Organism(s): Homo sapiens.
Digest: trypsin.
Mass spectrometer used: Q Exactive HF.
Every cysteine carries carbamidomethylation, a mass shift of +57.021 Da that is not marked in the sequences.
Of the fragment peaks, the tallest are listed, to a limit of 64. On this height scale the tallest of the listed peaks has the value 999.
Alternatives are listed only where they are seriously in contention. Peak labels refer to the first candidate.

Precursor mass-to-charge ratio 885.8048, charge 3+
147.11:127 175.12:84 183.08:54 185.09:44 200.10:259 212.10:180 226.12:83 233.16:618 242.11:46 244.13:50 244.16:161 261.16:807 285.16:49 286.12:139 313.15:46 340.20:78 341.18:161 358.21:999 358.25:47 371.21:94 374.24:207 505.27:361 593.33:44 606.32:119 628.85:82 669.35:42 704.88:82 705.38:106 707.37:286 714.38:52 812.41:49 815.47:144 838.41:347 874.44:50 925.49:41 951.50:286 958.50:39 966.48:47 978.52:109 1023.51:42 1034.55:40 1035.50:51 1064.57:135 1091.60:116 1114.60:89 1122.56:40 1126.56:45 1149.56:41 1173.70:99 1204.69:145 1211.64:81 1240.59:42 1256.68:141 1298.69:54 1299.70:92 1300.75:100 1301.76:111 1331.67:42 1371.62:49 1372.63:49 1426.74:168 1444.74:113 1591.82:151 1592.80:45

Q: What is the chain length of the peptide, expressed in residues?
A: 24 residues long.

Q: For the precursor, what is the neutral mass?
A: Take the m/z, subtract 1.00728, multiply what remains by 3, and you get 2654.393 Da.

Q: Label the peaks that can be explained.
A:
* 147.11 = y1
* 212.10 = int PN
* 233.16 = a2
* 244.13 = y2-NH3
* 261.16 = b2
* 340.20 = y3-H2O
* 341.18 = y3-NH3
* 358.21 = y3
* 374.24 = b3
* 505.27 = y4
* 593.33 = b11(2+)
* 606.32 = y5
* 628.85 = b12(2+)
* 707.37 = y6
* 714.38 = b14-NH3(2+)
* 815.47 = b7
* 838.41 = y7
* 951.50 = y8
* 1034.55 = y19(2+)
* 1064.57 = y9
* 1114.60 = b10
* 1211.64 = y10
* 1256.68 = b12
* 1298.69 = y11
* 1426.74 = b14-H2O
* 1444.74 = b14
* 1591.82 = b15

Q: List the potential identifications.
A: LFIVDARPAMAATSFILMTTFPNK 99%

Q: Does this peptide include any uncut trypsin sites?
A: None present.

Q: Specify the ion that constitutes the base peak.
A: m/z 358.21 is identified as y3, representing the last 3 residues (PNK), charge 1+.